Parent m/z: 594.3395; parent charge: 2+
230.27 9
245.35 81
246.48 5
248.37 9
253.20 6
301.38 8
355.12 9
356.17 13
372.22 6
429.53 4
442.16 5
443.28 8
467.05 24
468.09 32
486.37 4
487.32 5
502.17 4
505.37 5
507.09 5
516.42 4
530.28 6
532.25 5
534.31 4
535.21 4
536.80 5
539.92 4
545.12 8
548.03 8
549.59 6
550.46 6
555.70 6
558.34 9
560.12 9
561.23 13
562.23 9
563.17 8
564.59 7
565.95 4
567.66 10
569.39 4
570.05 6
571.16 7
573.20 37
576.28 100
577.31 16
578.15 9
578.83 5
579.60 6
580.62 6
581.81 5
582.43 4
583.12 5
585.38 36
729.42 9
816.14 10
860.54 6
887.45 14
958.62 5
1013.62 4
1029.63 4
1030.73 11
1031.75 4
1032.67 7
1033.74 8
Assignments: 558.34 (y5) | 887.45 (y10) | 372.22 (b2) | 486.37 (b4) | 573.20 (b5) | 729.42 (b7) | 1013.62 (b10) | 442.16 (y4-17) | 585.38 (parent-18(2+))
Ranking:
- [TMT6plex]-AAGGSGVGGK[Acetyl]R (high)
Formula: C46[13C]4H87N16[15N]O16; Calculated mass: 1186.6621 Da; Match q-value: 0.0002; From protein: Ribosome biogenesis protein NOP53 (NOP53, Q9NZM5); Protein's organism: Homo sapiens; Measured neutral mass: 1186.664 Da

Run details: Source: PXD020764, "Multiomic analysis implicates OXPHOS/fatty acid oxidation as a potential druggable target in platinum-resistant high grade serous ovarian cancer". Biological source: Homo sapiens. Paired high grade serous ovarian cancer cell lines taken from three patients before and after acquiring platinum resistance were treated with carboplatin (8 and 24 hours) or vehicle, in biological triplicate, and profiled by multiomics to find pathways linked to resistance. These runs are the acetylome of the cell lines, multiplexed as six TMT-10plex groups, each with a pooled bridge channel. Sample details: material: cells; health: high grade serous ovarian cancer; extract: acetyl-lysine peptide enrichment (acetylome); multiplexed conditions: cell line pairs (platinum-sensitive and resistant), carboplatin 8 h, 24 h or vehicle, plus bridge channel. Digestion protease: trypsin. Which instrument and fragmentation? Orbitrap Fusion and CID. Expect fragment mass errors of up to 0.5 m/z.